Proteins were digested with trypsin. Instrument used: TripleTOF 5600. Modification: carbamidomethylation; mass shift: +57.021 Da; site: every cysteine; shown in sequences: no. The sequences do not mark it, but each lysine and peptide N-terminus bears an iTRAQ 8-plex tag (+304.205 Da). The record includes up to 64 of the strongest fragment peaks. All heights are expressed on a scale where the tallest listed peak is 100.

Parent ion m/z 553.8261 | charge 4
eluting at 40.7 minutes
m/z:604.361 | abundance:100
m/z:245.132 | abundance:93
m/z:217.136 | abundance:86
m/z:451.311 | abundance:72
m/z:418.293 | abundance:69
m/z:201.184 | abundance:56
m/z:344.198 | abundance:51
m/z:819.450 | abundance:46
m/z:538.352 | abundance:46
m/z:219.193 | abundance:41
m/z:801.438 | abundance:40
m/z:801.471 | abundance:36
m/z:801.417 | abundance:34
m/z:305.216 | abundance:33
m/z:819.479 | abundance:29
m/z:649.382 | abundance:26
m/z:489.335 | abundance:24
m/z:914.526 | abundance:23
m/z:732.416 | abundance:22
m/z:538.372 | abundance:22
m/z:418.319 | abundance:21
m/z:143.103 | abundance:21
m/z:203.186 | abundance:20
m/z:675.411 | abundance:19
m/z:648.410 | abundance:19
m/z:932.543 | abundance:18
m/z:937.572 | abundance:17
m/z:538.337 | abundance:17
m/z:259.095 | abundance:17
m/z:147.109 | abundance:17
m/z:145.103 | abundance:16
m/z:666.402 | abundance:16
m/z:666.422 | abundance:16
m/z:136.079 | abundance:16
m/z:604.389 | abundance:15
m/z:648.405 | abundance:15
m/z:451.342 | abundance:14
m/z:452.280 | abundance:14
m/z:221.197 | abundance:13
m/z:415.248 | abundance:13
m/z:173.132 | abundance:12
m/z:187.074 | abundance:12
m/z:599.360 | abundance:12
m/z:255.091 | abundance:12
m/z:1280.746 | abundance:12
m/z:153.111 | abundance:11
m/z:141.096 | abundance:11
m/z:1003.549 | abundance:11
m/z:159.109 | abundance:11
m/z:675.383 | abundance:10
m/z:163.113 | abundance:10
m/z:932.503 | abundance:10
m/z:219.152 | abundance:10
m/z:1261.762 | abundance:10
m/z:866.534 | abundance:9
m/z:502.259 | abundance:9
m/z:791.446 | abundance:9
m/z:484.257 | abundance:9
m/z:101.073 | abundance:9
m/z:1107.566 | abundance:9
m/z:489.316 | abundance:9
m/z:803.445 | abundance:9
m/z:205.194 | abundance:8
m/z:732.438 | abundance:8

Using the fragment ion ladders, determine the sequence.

At charge 4+, a precursor m/z of 553.8261 gives a neutral mass of 2211.275 Da.

The y ladder begins at 19.018 (water plus a proton) and is read from the C-terminus:
y1 451.311: +432.293 = K(+304.21)
y2 538.352: +87.041 = S
y3 666.402: +128.050 = Q
y5 866.534: +200.132 = perhaps L/I + S, or T + V (order unknown)
y6 937.572: +71.038 = A
y? 1280.746: +343.174 = residues not identified by this step
Taking the last y ion from MH+ leaves 931.54 = residues not identified by this step

b series (read from the N-terminus; start 1.007, a proton):
b1 418.293: +417.286 = L/I with the terminal +304.21
b2 489.335: +71.042 = A
b3 604.361: +115.026 = D
b4 675.411: +71.050 = A
b5 732.416: +57.005 = G
b6 819.450: +87.034 = S
b7 932.543: +113.093 = L/I

Result: LADAGSL[gap 343.174]A[gap 200.132]QSK, incomplete where a mass is shown. I and L are not distinguished.

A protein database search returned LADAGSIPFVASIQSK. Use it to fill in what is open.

343.174 Da is PFV, whose residues add up to 343.190.
200.132 Da is SI, whose residues add up to 200.116.
Whole peptide: calculated 2211.272 Da, measured 2211.275.

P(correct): 99%
Annotated peaks: 344.20 = int PFV, 418.29 = b1+, 451.31 = y1+, 489.34 = b2+, 538.35 = y2+, 604.36 = b3+, 648.41 = y3-H2O+, 649.38 = y3-NH3+, 666.40 = y3+, 675.41 = b4+, 732.42 = b5+, 801.44 = b6-H2O+, 819.45 = b6+, 866.53 = y5+, 914.53 = b7-H2O+, 932.54 = b7+, 937.57 = y6+, 1280.75 = y9+